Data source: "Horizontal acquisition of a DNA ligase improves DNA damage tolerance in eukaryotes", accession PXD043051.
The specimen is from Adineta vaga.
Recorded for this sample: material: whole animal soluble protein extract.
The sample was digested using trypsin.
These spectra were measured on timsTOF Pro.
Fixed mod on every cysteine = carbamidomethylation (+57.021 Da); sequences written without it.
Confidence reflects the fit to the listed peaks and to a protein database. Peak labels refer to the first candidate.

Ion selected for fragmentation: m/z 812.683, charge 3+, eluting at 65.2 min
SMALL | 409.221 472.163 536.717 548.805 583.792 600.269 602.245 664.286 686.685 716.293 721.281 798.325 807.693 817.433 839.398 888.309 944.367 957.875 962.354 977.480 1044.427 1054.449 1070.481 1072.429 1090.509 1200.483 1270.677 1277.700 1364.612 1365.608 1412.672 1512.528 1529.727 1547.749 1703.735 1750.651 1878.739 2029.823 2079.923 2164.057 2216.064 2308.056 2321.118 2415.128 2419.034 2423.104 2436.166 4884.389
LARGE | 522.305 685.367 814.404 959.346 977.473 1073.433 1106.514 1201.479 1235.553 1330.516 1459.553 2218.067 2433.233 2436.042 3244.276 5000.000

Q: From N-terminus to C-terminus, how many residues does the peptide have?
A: Number of residues: 20.

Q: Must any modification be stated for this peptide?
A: None.

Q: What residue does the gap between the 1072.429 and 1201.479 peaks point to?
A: The peaks are 129.050 apart, matching glutamate (E) with residue mass 129.043.

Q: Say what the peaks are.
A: y3 = 409.221; y4 = 522.305; b10^2 = 536.717; y5 = 685.367; b13-H2O^2 = 721.281; y6 = 814.404; b8 = 888.309; b16^2 = 957.875; b9 = 959.346; y7 = 977.473; b10 = 1072.429; y8 = 1106.514; b11 = 1201.479; y9 = 1235.553; b12 = 1330.516; y10 = 1364.612; y10+i = 1365.608; b13 = 1459.553

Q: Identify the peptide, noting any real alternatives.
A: SCNSHNGMALEEEYEYLSFR (99%)